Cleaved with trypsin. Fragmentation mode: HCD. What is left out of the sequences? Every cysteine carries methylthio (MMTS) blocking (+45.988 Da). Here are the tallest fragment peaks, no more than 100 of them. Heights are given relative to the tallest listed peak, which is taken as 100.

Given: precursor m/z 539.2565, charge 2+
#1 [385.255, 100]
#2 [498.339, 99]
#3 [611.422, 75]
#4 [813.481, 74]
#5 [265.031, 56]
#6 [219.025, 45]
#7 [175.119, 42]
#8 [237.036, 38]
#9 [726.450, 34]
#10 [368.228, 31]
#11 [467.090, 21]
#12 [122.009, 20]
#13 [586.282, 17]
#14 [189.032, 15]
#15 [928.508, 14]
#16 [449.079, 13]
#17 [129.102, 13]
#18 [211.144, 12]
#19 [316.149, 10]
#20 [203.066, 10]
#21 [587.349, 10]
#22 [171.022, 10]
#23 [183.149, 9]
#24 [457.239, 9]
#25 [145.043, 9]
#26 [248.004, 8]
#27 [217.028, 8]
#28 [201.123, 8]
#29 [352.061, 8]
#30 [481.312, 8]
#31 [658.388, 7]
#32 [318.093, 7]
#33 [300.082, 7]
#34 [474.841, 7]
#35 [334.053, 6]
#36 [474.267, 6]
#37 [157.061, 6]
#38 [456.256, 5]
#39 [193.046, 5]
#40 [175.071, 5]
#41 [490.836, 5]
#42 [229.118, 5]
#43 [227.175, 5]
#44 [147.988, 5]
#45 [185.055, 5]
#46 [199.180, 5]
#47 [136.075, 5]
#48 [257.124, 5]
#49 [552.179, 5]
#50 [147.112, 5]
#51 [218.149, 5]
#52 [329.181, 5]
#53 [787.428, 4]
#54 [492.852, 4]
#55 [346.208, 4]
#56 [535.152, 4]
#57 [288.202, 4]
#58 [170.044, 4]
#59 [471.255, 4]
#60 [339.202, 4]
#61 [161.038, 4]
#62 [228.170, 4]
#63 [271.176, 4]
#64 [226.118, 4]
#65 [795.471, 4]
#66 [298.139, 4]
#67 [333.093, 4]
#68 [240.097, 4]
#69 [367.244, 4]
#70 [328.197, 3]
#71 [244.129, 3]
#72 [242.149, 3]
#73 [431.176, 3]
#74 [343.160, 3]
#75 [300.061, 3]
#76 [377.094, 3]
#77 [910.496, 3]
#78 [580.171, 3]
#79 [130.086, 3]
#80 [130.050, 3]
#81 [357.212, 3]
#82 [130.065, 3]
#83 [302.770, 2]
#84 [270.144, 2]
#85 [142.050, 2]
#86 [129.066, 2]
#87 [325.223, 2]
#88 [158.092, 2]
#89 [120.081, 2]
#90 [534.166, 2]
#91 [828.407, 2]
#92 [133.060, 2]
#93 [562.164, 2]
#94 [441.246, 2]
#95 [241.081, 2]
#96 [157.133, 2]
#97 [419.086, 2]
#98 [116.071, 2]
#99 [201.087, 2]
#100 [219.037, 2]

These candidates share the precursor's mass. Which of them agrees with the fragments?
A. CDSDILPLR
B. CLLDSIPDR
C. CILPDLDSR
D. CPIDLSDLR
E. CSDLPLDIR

Choice A, CDSDILPLR. Compare the matched b and y ions: 12 for A, 2 for B, 2 for C, 3 for D and 6 for E.

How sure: firm, 99%
What each peak is:
122.009: a1
158.092: y1-NH3
175.071: internal-DS-CO
175.119: y1
183.149: internal-LP-CO
185.055: internal-DS-H2O
199.180: internal-IL-CO
201.123: internal-DI-CO
203.066: internal-DS
211.144: internal-LP
227.175: internal-IL
229.118: internal-DI
237.036: a2
265.031: b2
271.176: y2-NH3
288.202: y2
298.139: internal-SDI-H2O
300.082: internal-DSD-H2O
316.149: internal-SDI
318.093: internal-DSD
334.053: b3-H2O
352.061: b3
367.244: y3-H2O
368.228: y3-NH3
385.255: y3
431.176: internal-DSDI
449.079: b4-H2O
467.090: b4
481.312: y4-NH3
498.339: y4
552.179: a5
562.164: b5-H2O
580.171: b5
611.422: y5
726.450: y6
795.471: y7-H2O
813.481: y7
910.496: y8-H2O
928.508: y8